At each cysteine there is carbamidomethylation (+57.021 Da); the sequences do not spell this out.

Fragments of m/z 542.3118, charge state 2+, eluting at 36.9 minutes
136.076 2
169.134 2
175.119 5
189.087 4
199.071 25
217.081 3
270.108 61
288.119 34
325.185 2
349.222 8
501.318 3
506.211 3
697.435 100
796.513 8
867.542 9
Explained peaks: 175.119 is y1 +R, 501.318 is y4 +QVV, 697.435 is y6 +PV, 349.222 is y6(2+), 867.542 is y8 +AV, 217.081 is b2 +DT, 288.119 is b3 +A, 199.071 is b2-H2O, 270.108 is b3-H2O, 189.087 is a2, 325.185 is internal PVQ
Potential peptides:
- DTAVPVQVVR	secure
Modifications: none
Molecular formula: C47H82N14O15
Bonds covered: 5 of 9
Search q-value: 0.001
Precursor neutral mass: 1082.609 Da
Order not shown by the fragments: D1-T2, P5-V6, Q7-V9

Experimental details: Conditions of this sample: organism: Medusavirus; material: purified virus particles; extract: whole virion proteins, tryptic digest; genome: AP018495. Digested with trypsin. Mass spectrometer: Q Exactive Plus.